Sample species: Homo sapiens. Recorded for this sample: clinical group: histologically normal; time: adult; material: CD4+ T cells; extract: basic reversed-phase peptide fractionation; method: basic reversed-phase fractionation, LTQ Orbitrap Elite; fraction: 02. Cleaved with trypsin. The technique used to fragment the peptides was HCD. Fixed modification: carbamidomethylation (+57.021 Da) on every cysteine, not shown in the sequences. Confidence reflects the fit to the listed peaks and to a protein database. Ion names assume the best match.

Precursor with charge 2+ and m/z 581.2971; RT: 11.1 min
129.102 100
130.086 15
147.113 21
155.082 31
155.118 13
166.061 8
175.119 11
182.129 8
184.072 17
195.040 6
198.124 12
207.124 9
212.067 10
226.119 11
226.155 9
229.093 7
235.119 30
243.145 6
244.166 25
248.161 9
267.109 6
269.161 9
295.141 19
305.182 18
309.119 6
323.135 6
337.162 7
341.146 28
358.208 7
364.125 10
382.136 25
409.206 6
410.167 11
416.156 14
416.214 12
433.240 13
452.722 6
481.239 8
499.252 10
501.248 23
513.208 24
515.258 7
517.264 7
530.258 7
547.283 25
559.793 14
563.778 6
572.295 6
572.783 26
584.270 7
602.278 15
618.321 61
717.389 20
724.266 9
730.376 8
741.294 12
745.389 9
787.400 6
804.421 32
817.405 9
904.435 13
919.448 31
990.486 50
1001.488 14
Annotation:
y1-H2O	129.102
y1-NH3	130.086
y1	147.113
b2-NH3	226.119
b2	243.145
y2	248.161
y3	305.182
b3-NH3	341.146
y4-NH3	416.214
y4	433.240
y5-NH3	530.258
y5	547.283
precursor-H2O^2+	572.295
precursor-NH3^2+	572.783
y6	618.321
y7	717.389
y8-NH3	787.400
y8	804.421
y9	919.448
y10	990.486
Sequence: [Carbamyl]-KADSVANQGTK
Probability correct: 0.99
Formula: C46H80N16O19; Calculated monoisotopic mass: 1160.5786 Da; Matched intensity: 49%; Bonds covered: 10 of 10; Protein: Ribosome-binding protein 1 (RRBP1, Q9P2E9); Taxon: Homo sapiens; Order not shown by the fragments: none